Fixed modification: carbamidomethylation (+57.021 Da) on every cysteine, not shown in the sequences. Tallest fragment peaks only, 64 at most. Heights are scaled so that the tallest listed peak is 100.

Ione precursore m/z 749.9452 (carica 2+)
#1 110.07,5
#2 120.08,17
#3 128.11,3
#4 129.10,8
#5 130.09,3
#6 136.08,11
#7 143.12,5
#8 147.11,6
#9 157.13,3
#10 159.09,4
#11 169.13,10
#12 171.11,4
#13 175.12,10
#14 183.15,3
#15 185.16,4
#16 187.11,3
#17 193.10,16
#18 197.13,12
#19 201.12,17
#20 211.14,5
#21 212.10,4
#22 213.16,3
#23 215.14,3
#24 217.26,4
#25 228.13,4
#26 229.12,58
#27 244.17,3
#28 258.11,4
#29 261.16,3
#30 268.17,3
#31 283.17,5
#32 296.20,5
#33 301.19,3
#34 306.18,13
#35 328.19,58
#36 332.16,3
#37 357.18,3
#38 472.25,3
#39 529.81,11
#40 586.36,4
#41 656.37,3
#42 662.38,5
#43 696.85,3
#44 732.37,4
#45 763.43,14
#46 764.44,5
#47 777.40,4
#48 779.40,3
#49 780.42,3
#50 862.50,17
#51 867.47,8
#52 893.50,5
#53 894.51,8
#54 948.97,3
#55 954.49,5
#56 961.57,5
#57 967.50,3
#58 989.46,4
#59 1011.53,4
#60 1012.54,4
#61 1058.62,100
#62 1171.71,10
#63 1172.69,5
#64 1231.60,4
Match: DLVLPVVTSSTIVR, 99%
Molecular formula: C67H119N17O21 | Theoretical neutral mass: 1497.8766 Da | Error: -0.5 ppm | Share of listed intensity explained: 62% | Protein match: SEC24 homolog A, COPII coat complex component (Sec24a, A2AA71) | Protein positions: 413-426 | Neutral mass: 1497.876 Da
Assigned peaks: 175.12 = y1 +R, 662.38 = y6, 763.43 = y7 +T, 862.50 = y8 +V, 961.57 = y9 +V, 1058.62 = y10 +P, 529.81 = y10^2, 1171.71 = y11 +L, 586.36 = y11^2, 229.12 = b2 +DL, 328.19 = b3 +V, 201.12 = a2, 169.13 = PV-CO internal, 183.15 = LP-CO internal, 185.16 = LV-CO internal, 197.13 = PV internal, 211.14 = LP internal, 213.16 = LV internal, 215.14 = TI internal, 296.20 = PVV internal

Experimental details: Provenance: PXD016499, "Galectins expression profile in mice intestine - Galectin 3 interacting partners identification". Species of origin: Mus musculus. The sample: strain: C57BL/6; material: jejunum enterocytes. Digestion was done with trypsin. Fragment ions were generated by HCD.